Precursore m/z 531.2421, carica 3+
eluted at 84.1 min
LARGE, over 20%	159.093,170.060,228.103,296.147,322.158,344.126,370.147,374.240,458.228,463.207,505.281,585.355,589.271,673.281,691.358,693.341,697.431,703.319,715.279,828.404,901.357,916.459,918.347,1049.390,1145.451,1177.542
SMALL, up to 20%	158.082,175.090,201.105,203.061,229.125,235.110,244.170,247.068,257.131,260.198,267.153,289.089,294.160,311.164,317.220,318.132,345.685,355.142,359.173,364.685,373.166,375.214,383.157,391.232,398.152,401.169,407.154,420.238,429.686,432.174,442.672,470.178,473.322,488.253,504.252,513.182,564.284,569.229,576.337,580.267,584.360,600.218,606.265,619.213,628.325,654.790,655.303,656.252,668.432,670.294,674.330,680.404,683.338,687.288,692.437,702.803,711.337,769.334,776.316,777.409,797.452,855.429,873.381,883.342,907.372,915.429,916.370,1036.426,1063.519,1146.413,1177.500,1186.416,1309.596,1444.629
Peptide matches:
#1 WPMDFSHWMNIK (0.99)
Formula: C75H102N18O17S2; Calculated monoisotopic mass: 1590.7112 Da; Error: -4.2 ppm; Explained intensity: 30%; Bond coverage: 9 of 11; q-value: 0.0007; Precursor neutral mass: 1590.704 Da; Order not fixed by the main ion series: D4-F5, I11-K12
Labelled peaks:
mz,ion
159.093,imm. W
260.198,y2
344.126,internal-PMD
359.173,internal-MNI
374.240,y3
458.228,y7^2+
488.253,y4-17
505.281,y4
569.229,internal-HWMN
580.267,y9-18^2+
589.271,y9^2+
654.790,y10^2+
674.330,y5-17
691.358,y5
703.319,y11^2+
828.404,y6
883.342,b7-18
901.357,b7
1177.542,y9

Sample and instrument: Derived from Rattus norvegicus. The sample: strain: Sprague-Dawley; material: liver tissue. The proteins underwent trypsin digestion. Spectrometer: impact II.